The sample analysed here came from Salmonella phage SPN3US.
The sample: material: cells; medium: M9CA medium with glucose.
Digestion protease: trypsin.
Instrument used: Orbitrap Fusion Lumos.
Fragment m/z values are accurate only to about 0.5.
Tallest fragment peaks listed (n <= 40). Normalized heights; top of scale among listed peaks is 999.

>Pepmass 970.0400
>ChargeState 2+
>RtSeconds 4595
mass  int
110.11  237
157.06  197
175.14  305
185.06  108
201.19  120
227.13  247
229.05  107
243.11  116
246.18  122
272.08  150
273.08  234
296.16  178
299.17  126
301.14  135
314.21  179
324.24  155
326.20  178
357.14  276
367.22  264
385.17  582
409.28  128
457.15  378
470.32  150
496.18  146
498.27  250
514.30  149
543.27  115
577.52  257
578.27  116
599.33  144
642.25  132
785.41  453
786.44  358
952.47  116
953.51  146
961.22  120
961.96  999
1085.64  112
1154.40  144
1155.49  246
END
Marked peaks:
ion	m/z
p-NH3 2+	961.96
y8	785.41
y1	175.14
b3	357.14
y1-H2O	157.06
b4	470.32
y10-H2O	953.51
b10	1154.40
b5	599.33
a6	642.25
y2	246.18
p-H2O 2+	961.22
y2-NH3	229.05
Likeliest peptide: RAELEAK[Carbamidomethyl]LADVLAAANAR (speculative)
Measured neutral mass: 1938.065 Da